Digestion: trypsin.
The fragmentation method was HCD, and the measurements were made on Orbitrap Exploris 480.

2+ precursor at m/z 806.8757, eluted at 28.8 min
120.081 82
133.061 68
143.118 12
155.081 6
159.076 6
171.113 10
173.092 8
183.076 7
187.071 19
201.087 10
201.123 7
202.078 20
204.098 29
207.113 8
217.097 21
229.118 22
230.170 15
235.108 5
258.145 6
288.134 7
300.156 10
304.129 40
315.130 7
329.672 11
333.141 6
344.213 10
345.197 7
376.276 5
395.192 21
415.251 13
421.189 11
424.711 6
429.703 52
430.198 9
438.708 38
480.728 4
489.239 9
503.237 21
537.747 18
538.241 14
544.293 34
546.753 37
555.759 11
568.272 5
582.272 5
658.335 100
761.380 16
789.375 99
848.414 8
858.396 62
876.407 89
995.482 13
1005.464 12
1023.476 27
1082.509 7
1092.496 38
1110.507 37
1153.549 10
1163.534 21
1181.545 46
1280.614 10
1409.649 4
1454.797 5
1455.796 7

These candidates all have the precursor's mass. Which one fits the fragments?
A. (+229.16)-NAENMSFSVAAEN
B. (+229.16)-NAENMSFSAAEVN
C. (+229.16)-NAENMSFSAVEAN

C; (+229.16)-NAENMSFSAVEAN.

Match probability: 99%
Peak assignments: 133.061: y1, 204.098: y2, 333.141: y3, 344.213: b1, 415.251: b2, 544.293: b3, 658.335: b4, 789.375: b5, 876.407: b6, 1023.476: b7, 1110.507: b8, 1181.545: b9, 1280.614: b10, 1409.649: b11, 187.071: y2-17, 315.130: y3-18, 858.396: b6-18, 1005.464: b7-18, 1092.496: b8-18, 1163.534: b9-18, 761.380: a5, 848.414: a6, 995.482: a7, 1082.509: a8, 1153.549: a9, 143.118: internal-AV-28, 159.076: internal-SA, 171.113: internal-AV, 173.092: internal-AE-28, 183.076: internal-AE-18, 201.087: internal-AE, 201.123: internal-VE-28, 207.113: internal-SF-28, 217.097: internal-SF-18, 229.118: internal-VE, 235.108: internal-SF, 258.145: internal-SAV, 300.156: internal-AVE, 120.081: imm. F, 230.170: tag ion